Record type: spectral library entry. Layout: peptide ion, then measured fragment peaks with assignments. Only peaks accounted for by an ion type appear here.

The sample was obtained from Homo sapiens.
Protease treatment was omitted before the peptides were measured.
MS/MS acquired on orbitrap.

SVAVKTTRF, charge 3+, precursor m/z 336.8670
72.08 37 imm V
84.08 14 imm K-NH3
120.08 3 imm F
143.12 40 internal VA-CO
159.11 100 a2
171.11 10 internal VA
187.11 10 b2
228.17 2 internal VK
258.14 1 b3
359.20 1 internal TTR
423.24 8 y3
487.30 2 internal KTTR
506.27 3 y4-H2O
524.28 46 y4
634.37 3 y5-H2O
635.35 7 y5-NH3
652.38 57 y5
751.44 3 y6
822.49 6 y7
Probability correct: 99%

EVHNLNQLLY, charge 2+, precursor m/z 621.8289
86.10 100 imm L/I
101.07 14 imm Q
102.06 2 a1
110.07 9 imm H
136.08 44 imm Y
182.08 18 y1
199.18 2 internal LL-CO
201.12 4 a2
227.18 2 internal LL
242.15 9 internal QL
243.11 2 internal NQ
295.17 14 y2
366.18 4 b3
409.69 2 b7-NH3 2+
418.21 7 b7 2+
462.21 3 b4-H2O
480.22 6 b4
575.29 6 b5-H2O
576.27 2 b5-NH3
593.30 14 b5
689.34 2 b6-H2O
690.33 2 b6-NH3
707.35 14 b6
835.41 51 b7
948.50 28 b8
Probability correct: 99%

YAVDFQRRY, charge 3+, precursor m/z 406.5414
112.09 2 imm R-NH3
120.08 38 imm F
136.08 100 imm Y
143.12 15 internal AV-CO
171.11 5 internal AV
182.08 3 y1
207.11 12 a2
235.11 5 b2
338.18 12 y2
442.73 1 y6 2+
605.32 2 y4-NH3
752.39 1 y5-NH3
769.41 14 y5
867.41 7 y6-NH3
983.51 12 y7
1054.54 33 y8
Probability correct: 99%

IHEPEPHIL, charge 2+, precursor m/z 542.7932
84.05 1 imm E-H2O
86.10 47 imm L/I
102.06 1 imm E
110.07 55 imm H
223.16 19 a2
227.10 6 internal EP
239.11 5 internal HE-CO
245.19 6 y2
249.10 6 internal HE-H2O
251.15 100 b2
267.11 23 internal HE
324.15 5 internal PEP
348.20 12 internal PHI
362.18 6 b3-H2O
380.19 62 b3
382.24 8 y3
461.22 13 internal PEPH
477.25 3 b4
479.30 50 y4
574.30 16 internal PEPHI
588.28 1 b5-H2O
606.29 13 b5
675.34 2 a6
685.33 10 b6-H2O
703.34 14 b6
705.39 32 y6
816.42 27 y7-H2O
834.43 7 y7
971.49 8 y8
Probability correct: 99%

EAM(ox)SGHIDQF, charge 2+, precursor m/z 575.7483
84.04 32 imm E-H2O
86.10 24 imm L/I
101.07 27 imm Q
102.06 13 a1
110.07 20 imm H
120.08 100 imm F
166.09 62 y1
173.09 24 a2
183.08 24 b2-H2O
195.09 6 internal GH
201.09 9 b2
201.12 9 internal ID-CO
229.12 5 internal ID
244.09 8 internal DQ
264.11 7 internal SGH-H2O
276.13 12 y2-H2O
277.12 29 y2-NH3
282.12 18 internal SGH
284.12 10 b3-CH4SO
308.17 4 internal GHI
330.11 49 b3-H2O
348.12 4 b3
366.18 6 internal HID
392.15 10 y3-NH3
395.20 14 internal SGHI
423.20 9 internal GHID
611.22 19 b6-H2O
629.24 6 b6
724.31 7 b7-H2O
786.34 19 y7-NH3
803.36 14 y7
839.34 41 b8-H2O
857.35 10 b8
950.39 6 y8
967.39 5 b9-H2O
Probability correct: 99%

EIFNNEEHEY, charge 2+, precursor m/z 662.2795
102.06 7 a1
110.07 10 imm H
120.08 100 imm F
136.08 6 imm Y
182.08 4 y1
215.14 84 a2
225.12 9 b2-H2O
234.12 1 internal FN-CO
243.13 16 b2
249.10 2 internal EH-H2O
262.12 11 internal FN
267.11 10 internal EH
293.11 4 y2-H2O
372.19 2 b3-H2O
378.14 6 internal EEH-H2O
396.15 7 internal EEH
448.18 23 y3
510.19 3 internal NEEH
559.21 6 y4-H2O
577.22 7 y4
706.27 7 y5
820.31 18 y6
917.33 8 y7-NH3
934.36 24 y7
1064.40 6 y8-NH3
1081.42 20 y8
Probability correct: 99%